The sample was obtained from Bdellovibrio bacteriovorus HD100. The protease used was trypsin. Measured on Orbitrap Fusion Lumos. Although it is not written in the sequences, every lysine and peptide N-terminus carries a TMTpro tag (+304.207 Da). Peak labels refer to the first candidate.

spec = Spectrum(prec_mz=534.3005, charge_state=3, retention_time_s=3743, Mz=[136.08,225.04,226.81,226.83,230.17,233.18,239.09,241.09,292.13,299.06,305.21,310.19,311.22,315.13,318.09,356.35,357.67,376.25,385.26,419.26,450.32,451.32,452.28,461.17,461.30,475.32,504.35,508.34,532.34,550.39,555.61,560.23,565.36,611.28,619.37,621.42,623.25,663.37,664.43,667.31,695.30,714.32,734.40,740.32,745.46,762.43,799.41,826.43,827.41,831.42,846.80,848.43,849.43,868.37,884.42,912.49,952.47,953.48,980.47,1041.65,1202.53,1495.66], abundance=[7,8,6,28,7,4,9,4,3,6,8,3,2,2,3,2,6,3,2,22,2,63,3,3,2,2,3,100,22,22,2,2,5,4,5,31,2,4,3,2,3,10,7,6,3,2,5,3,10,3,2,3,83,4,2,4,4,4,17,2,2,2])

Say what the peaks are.
* 451.32 = y1 +K
* 508.34 = y2 +G
* 621.42 = y3 +I
* 311.22 = y3(2+)
* 419.26 = b1 +N
* 532.34 = b2 +L
* 619.37 = b3 +S
* 734.40 = b4 +D
* 849.43 = b5 +D
* 980.47 = b6 +M
* 831.42 = b5-H2O
* 504.35 = a2
* 952.47 = a6
* 318.09 = internal SDD
* 305.21 = intact tag
* 953.48 = a6+i

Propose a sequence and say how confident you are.
NLSDDMIGK (0.99)

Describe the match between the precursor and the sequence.
The calculated m/z is 534.3002, so the error is +0.6 ppm.

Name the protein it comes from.
DUF4423 domain-containing protein (Bd3700, Q6MH58), residues 85 to 93.

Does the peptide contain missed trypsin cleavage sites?
None were missed.